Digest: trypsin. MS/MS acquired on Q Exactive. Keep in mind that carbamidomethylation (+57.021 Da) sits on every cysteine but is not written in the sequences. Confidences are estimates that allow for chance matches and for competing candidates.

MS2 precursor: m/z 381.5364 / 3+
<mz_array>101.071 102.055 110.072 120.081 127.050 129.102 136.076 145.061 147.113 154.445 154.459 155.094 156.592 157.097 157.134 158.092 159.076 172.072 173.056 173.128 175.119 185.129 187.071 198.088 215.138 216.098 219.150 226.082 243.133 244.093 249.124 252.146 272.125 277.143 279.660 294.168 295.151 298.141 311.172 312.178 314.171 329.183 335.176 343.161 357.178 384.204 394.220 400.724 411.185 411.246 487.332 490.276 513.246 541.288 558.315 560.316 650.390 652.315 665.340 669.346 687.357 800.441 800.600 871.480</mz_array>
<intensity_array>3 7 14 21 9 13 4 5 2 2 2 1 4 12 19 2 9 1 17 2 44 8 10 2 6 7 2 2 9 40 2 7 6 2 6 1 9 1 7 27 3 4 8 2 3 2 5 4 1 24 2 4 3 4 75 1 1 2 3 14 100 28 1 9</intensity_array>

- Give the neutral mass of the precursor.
  1141.587 Da; that is (m/z − 1.00728) times 3.

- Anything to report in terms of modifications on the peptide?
  No, nothing to report.

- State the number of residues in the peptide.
  Residue count: 10.

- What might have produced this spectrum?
  * VGDALEFVHR	99%

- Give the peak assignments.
  102.06 -> imm. E, 110.07 -> imm. H, 120.08 -> imm. F, 129.10 -> a2, 145.06 -> internal-GD-CO, 156.59 -> y2^2, 157.10 -> b2, 157.13 -> internal-AL-CO, 158.09 -> y1-NH3, 159.08 -> internal-DA-CO, 173.06 -> internal-GD, 175.12 -> y1, 185.13 -> internal-AL, 187.07 -> internal-DA, 215.14 -> internal-LE-CO, 243.13 -> internal-LE, 244.09 -> internal-GDA, 272.13 -> b3, 279.66 -> y4^2, 294.17 -> y2-H2O, 295.15 -> y2-NH3, 312.18 -> y2, 314.17 -> internal-ALE, 335.18 -> y5-H2O^2, 343.16 -> b4, 357.18 -> internal-GDAL, 384.20 -> internal-FVH, 394.22 -> y3-NH3, 400.72 -> y6^2, 411.25 -> y3, 513.25 -> internal-EFVH, 541.29 -> y4-NH3, 558.32 -> y4, 669.35 -> y5-H2O, 687.36 -> y5, 800.44 -> y6, 871.48 -> y7